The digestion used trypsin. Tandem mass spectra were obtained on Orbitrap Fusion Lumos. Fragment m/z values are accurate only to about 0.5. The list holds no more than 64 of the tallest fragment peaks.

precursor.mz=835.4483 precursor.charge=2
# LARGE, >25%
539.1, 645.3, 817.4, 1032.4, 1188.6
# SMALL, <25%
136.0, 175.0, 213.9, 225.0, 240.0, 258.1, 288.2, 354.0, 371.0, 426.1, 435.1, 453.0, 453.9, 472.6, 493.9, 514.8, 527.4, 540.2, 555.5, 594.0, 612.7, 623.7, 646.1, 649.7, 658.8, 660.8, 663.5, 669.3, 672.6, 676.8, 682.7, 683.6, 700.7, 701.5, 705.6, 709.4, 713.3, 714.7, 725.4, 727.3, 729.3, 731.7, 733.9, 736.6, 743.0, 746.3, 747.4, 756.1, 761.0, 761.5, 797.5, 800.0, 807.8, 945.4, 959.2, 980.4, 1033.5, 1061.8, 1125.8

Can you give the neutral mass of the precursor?
Applying (m/z − 1.00728) × 2 yields 1668.882 Da.

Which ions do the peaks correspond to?
y1 +R 175.0
y2 +L 288.2
y3 +F 435.1
y5 +PL 645.3
y6 +T 746.3
y7 +A 817.4
y8 +Q 945.4
y9 +S 1032.4
y11 +GV 1188.6
y12^2+ +Q 658.8
b2 +[Gln->pyro-Glu]-QL 225.0
b3 +E 354.0
b5 +QG 539.1
y6-NH3 729.3
b5 isotope 540.2
y5 isotope 646.1
y6 isotope 747.4
y9 isotope 1033.5

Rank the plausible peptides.
[Gln->pyro-Glu]-QLEQGVSQATPLFLR, 99%